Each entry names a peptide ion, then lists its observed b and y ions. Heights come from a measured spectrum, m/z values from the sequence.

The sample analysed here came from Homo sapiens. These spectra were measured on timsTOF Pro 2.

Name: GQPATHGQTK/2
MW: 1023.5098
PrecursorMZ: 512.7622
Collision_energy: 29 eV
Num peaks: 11
248.16 430 y_2
376.22 261 y_3
433.24 430 y_4
455.22 261 b_5
570.30 392 y_5
592.28 93 b_6
671.35 383 y_6
742.38 541 y_7
777.36 392 b_8
839.44 999 y_8
878.41 121 b_9

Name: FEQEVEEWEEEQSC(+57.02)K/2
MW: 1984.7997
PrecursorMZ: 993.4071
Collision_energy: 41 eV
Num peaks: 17
277.12 555 b_2
307.14 650 y_2
394.18 729 y_3
405.18 428 b_3
522.23 380 y_4
534.22 745 b_4
633.29 777 b_5
651.28 999 y_5
762.33 460 b_6
780.32 476 y_6
891.37 539 b_7
909.36 904 y_7
1077.45 587 b_8
1095.44 365 y_8
1224.48 159 y_9
1353.53 333 y_10
1464.58 349 b_11

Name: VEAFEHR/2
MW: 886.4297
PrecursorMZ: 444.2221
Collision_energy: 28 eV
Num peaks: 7
229.12 187 b_2
300.16 329 b_3
312.18 77 y_2
441.22 309 y_3
588.29 264 y_4
659.33 999 y_5
788.37 142 y_6

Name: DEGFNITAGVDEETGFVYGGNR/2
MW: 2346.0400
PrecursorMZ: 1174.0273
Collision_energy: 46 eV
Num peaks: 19
245.08 352 b_2
302.10 676 b_3
346.18 886 y_3
403.20 872 y_4
449.17 352 b_4
563.21 492 b_5
566.27 295 y_5
665.34 281 y_6
676.29 999 b_6
777.34 141 b_7
812.40 520 y_7
848.38 141 b_8
869.43 900 y_8
905.40 141 b_9
970.47 155 y_9
1004.47 661 b_10
1119.50 661 b_11
1228.56 183 y_11
1499.68 141 y_14

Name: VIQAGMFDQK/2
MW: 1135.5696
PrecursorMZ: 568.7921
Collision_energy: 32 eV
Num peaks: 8
275.17 456 y_2
341.22 504 b_3
390.20 689 y_3
537.27 999 y_4
668.31 233 y_5
725.33 630 y_6
796.37 601 y_7
924.42 398 y_8

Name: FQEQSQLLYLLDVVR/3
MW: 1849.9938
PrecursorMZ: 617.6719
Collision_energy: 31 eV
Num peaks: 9
276.13 976 b_2
373.26 302 y_3
488.28 999 y_4
601.37 604 y_5
714.45 859 y_6
748.33 511 b_6
861.41 558 b_7
877.51 232 y_7
974.49 953 b_8

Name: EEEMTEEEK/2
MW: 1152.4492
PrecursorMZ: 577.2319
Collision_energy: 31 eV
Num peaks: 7
259.09 437 b_2
388.14 468 b_3
534.24 671 y_4
635.29 999 y_5
766.33 859 y_6
895.37 375 y_7
1024.41 187 y_8

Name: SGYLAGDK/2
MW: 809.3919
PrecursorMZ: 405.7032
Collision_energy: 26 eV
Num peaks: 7
262.14 479 y_2
308.12 136 b_3
319.16 431 y_3
390.20 940 y_4
503.28 999 y_5
666.35 290 y_6
723.37 260 y_7

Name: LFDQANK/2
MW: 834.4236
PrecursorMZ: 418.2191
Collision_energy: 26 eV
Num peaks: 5
332.19 999 y_3
460.25 440 y_4
575.28 639 y_5
575.28 480 b_5
722.35 959 y_6

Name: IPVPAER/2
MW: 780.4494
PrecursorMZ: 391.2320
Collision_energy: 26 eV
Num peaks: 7
211.14 78 b_2
304.16 61 y_2
310.21 64 b_3
375.20 53 y_3
472.25 999 y_4
571.32 211 y_5
668.37 192 y_6

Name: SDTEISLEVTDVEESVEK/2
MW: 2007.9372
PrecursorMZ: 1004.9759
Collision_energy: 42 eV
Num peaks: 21
203.07 259 b_2
276.16 89 y_2
304.11 428 b_3
375.22 384 y_3
433.16 999 b_4
462.26 250 y_4
546.24 455 b_5
591.30 330 y_5
633.27 642 b_6
720.34 437 y_6
746.36 205 b_7
819.41 366 y_7
875.40 205 b_8
934.44 410 y_8
974.47 455 b_9
1035.48 98 y_9
1075.52 250 b_10
1134.55 321 y_10
1263.60 357 y_11
1289.61 89 b_12
1376.68 241 y_12

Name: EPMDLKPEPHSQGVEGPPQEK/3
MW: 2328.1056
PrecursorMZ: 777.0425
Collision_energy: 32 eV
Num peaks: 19
227.10 467 b_2
473.17 838 b_4
586.25 516 b_5
598.32 370 y_5
655.34 193 y_6
695.33 660 b_12^2
695.34 935 y_13^2
714.35 467 b_6
773.37 177 b_14^2
784.38 902 y_7
808.39 403 y_15^2
837.89 774 b_15^2
866.40 999 b_16^2
872.44 774 y_16^2
883.45 177 y_8
928.98 177 y_17^2
940.44 338 b_8
986.49 709 y_18^2
1155.56 193 y_11